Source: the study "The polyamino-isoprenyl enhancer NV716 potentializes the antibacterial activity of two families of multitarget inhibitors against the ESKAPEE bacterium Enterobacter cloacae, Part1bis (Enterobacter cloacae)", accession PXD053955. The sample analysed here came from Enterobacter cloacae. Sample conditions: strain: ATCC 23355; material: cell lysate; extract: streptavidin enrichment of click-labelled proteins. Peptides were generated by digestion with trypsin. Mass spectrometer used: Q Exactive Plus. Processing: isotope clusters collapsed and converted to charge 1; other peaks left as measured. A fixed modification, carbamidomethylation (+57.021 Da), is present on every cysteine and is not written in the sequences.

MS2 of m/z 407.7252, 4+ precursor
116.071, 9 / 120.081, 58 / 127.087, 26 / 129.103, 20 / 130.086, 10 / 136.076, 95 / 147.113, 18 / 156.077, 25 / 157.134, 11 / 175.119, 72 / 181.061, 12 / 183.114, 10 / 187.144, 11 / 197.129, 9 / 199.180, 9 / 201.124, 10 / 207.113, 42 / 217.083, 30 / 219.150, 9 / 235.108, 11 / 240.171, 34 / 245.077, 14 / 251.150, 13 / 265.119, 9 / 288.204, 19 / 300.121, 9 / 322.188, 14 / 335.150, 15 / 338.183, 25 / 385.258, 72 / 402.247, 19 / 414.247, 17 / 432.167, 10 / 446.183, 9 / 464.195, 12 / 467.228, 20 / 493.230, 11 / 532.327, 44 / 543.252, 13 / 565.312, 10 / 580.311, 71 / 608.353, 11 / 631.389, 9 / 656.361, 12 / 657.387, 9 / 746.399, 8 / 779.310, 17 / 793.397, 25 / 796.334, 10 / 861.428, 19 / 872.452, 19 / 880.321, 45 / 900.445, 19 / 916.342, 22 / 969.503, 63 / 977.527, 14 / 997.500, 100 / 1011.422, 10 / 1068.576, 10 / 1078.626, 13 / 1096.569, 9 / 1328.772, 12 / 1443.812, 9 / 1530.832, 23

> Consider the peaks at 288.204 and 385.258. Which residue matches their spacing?
Observed 97.054, residue mass 97.053, matched to proline (P).

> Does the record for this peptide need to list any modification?
No modification to report.

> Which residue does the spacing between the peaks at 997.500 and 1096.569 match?
The distance between the peaks is 99.069, which fits the residue mass of valine (V), 99.068.

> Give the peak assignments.
y1 = 175.119 | y2 = 288.204 | y3 = 385.258 | y4 = 532.327 | y5 = 631.389 | y9 = 1078.626 | y10++ = 608.353 | y11 = 1328.772 | y12 = 1443.812 | y13 = 1530.832 | b3 = 300.121 | b9 = 997.500 | b10 = 1096.569 | a9 = 969.503 | a10 = 1068.576 | immonium F = 120.081

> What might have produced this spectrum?
  PSDLHRPGHVFPLR (very strong, 99%)

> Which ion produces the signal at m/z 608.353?
Ion: y10++. m/z: 608.353. Corresponds to the last 10 residues (HRPGHVFPLR), charge 2+.

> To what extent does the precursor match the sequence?
That is an error of -1.6 ppm, since the calculated m/z is 407.7258.